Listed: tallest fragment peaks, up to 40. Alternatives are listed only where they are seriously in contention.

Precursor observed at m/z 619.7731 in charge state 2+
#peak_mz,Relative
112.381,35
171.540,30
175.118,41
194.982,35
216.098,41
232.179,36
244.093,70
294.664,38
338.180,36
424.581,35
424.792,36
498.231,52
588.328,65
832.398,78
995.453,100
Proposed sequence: NEYEDHIYR, probability 99%
Molecular formula: C54H75N15O19
Matched intensity: 72%
Bond coverage: 5 of 8
Measured neutral mass: 1237.532 Da
Order taken from the database: N1-E2, E4-D5, H6-I7
Peaks accounted for: {"995.453": "y7", "832.398": "y6", "244.093": "b2", "588.328": "y4", "498.231": "y7++", "175.118": "y1", "216.098": "a2", "294.664": "y4++", "338.180": "y2"}

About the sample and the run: Species of origin: Eubacterium maltosivorans. The sample: material: cells; medium: basal medium with 2.5 g/L peptone and 2.5 g/L yeast extract; time: late exponential phase. The digest was prepared with trypsin. Mass spectrometer Orbitrap Exploris 480, fragmentation HCD.